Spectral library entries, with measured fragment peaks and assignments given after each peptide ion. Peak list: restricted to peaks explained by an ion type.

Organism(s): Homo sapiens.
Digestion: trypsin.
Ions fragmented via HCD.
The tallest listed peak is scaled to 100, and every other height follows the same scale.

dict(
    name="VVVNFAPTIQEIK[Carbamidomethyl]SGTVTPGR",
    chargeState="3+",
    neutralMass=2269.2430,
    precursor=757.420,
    mz=[101.071, 120.081, 171.149, 175.119, 199.145, 313.186, 329.192, 361.189, 412.255, 440.252, 774.414, 820.948, 856.478, 856.980, 959.523, 1072.605, 1201.654, 1202.656],
    ab=[26, 35, 100, 15, 65, 12, 18, 11, 17, 20, 26, 77, 11, 14, 13, 12, 12, 13],
    label=["immonium Q", "immonium F", "a2", "y1", "b2", "internal-VVN", "y3", "internal-VNF", "b4", "internal-PTIQ", "y8", "b15(2+)", "y16(2+)", "y16(2+) 13C", "y9", "y10", "y11", "y11 13C"]
)
Confidence: fairly high